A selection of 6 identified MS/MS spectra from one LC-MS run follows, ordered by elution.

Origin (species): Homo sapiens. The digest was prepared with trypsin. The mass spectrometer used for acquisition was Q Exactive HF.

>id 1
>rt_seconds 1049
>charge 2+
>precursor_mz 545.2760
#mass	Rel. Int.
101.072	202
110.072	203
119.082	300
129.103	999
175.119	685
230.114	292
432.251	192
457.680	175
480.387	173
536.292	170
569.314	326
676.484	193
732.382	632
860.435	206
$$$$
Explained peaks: y1 175.119 | y5 732.382 | y4 569.314 | b2 230.114 | y6 860.435 | Imm-H 110.072 | Imm-Q 101.072 | y3 432.251
Possible peptides:
1) TQQYHKER, probability 99%
Mods: none | Monoisotopic mass: 1088.5363 Da | Error: +1.0 ppm | Intensity explained: 58% | Neutral mass: 1088.537 Da

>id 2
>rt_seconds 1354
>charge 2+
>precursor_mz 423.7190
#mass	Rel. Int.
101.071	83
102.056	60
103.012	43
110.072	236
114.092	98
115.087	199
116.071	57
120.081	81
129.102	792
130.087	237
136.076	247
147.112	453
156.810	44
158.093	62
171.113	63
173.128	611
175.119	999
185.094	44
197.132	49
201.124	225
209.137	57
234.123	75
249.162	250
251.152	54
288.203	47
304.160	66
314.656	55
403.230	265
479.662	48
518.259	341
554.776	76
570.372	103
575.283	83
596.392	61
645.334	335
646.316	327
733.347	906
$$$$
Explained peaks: y1 175.119 | y6 733.347 | a2 173.128 | y4 518.259 | y5 646.316 | y3 403.230 | b2 201.124 | Imm-Q 101.071 | y2 304.160 | y1-NH3 158.093 | Imm-E 102.056 | y5-H2O++ 314.656
Possible peptides:
1) ISQDVER, probability 99%
Mods: none | Monoisotopic mass: 845.4243 Da | Error: -1.0 ppm | Intensity explained: 51% | Neutral mass: 845.423 Da

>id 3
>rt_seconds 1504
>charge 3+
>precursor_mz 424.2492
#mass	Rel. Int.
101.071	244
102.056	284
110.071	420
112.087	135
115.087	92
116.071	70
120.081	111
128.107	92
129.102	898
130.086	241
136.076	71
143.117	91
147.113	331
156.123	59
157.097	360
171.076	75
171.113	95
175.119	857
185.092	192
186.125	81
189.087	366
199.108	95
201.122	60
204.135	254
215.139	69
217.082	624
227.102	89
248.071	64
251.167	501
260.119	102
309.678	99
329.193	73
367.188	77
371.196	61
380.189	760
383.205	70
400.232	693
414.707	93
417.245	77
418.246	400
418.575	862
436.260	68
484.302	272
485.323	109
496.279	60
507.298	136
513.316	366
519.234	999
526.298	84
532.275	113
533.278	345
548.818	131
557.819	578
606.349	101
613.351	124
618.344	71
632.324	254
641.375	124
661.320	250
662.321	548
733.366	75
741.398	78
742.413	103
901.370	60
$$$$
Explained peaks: prec-NH3+++ 418.575 | y1 175.119 | b4 400.232 | y10++ 557.819 | y4++ 251.167 | prec-H2O+++ 418.246 | b5 513.316 | Imm-E 102.056 | y4-NH3 484.302 | Imm-Q 101.071 | y9++ 507.298 | Imm-R-NH3 112.087 | b10++ 548.818 | b6 641.375 | a5 485.323 | y6-NH3 741.398 | b3 329.193 | b4-NH3 383.205 | y7++ 436.260 | int LQE 371.196
Possible peptides:
1) RTAALQEGLRR, probability 99%
Mods: none | Monoisotopic mass: 1269.7266 Da | Error: -0.6 ppm | Intensity explained: 39% | Neutral mass: 1269.726 Da

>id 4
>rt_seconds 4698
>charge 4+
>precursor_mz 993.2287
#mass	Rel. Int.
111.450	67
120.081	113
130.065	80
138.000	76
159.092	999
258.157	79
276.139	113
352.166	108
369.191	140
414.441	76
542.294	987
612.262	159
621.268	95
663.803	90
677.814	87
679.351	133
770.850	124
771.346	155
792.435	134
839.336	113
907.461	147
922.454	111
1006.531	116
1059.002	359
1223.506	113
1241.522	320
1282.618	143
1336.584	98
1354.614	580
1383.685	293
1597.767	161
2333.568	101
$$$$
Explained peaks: Imm-W 159.092 | y6 542.294 | b13 1354.614 | y20++ 1059.002 | b12 1241.522 | y13 1383.685 | y15 1597.767 | b12-H2O++ 612.262 | b14++ 13C 771.346 | y9 907.461 | y12 1282.618 | y8 792.435 | y7 679.351 | b14++ 770.850 | y10 1006.531 | b12-H2O 1223.506 | Imm-F 120.081 | y17++ 922.454 | b13-H2O 1336.584 | b12++ 621.268 | b13++ 677.814
Possible peptides:
1) EEVSSHTSPETGIWVTLGSEVFDVTEFVDLHPGGPSK, probability 90%
Mods: none | Monoisotopic mass: 3968.8956 Da | Error: -2.5 ppm | Intensity explained: 84% | Neutral mass: 3968.886 Da

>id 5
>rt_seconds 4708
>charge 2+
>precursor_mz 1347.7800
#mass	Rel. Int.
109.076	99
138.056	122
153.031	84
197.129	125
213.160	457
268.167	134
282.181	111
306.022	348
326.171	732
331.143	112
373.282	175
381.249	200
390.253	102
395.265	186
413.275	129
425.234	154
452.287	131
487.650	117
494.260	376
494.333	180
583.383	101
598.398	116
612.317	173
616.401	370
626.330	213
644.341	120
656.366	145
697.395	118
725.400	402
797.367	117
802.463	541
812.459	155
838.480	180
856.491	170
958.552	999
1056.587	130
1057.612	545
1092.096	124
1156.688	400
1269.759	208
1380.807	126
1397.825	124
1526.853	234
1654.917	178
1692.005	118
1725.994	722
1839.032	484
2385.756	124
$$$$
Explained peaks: y9 958.552 | y16 1725.994 | y10 1057.612 | y7 802.463 | y17 1839.032 | b2 213.160 | b7-H2O 725.400 | y11 1156.688 | y5 616.401 | y14 1526.853 | y12 1269.759 | b4-H2O 395.265 | b8-H2O 838.480 | b5-H2O 494.333 | y15 1654.917 | y3 373.282 | b8 856.491 | y19++ 1056.587 | b4 413.275 | y13-NH3 1380.807 | y20++ 1092.096 | y13 1397.825 | y5-H2O 598.398 | int VAC(+57.02) 331.143 | b6 583.383
Possible peptides:
1) VLLSVAC(+57.02)ILAQEQLVVGVADKDLLK, probability 99%
Mods: carbamidomethylation on C7 | Monoisotopic mass: 2693.5401 Da | Error: +2.0 ppm | Intensity explained: 64% | Neutral mass: 2693.545 Da

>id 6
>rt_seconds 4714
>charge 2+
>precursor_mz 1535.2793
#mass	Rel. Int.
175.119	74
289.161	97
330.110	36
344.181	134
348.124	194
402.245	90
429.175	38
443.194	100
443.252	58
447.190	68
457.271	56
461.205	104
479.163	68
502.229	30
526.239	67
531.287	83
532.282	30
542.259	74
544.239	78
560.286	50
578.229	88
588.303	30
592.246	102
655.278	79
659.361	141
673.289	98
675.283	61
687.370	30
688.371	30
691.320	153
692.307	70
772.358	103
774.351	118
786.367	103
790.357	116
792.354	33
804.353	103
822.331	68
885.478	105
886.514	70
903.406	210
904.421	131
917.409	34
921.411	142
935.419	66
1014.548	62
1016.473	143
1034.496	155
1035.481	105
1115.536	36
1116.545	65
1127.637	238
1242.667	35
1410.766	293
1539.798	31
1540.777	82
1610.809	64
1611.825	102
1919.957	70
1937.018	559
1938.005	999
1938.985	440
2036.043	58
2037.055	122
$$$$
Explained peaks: y17 13C 1938.005 | y17 1937.018 | y12 1410.766 | y9 1127.637 | b8-H2O 903.406 | int MSE 348.124 | b9 1034.496 | b6 691.320 | b9-H2O 1016.473 | b8 921.411 | int LTE 344.181 | y18 13C 2037.055 | b7-H2O 774.351 | int SEML 461.205 | y14 13C 1611.825 | y2 289.161 | y3 402.245 | b5 578.229 | y4 531.287 | y1 175.119 | y17-NH3 1919.957 | b4 447.190 | int MSEM 479.163 | y14 1610.809 | y8 1014.548 | int TELV 443.252 | y18 2036.043 | b4-H2O 429.175 | b10-H2O 1115.536 | int MSE-H2O 330.110 | y10 1242.667 | b7 792.354 | y13 1539.798
Possible peptides:
1) VMSEMLTELVPTQAEPADLELLQELNR, probability 99%
Mods: none | Monoisotopic mass: 3068.5410 Da | Error: +1.0 ppm | Intensity explained: 64% | Neutral mass: 3068.544 Da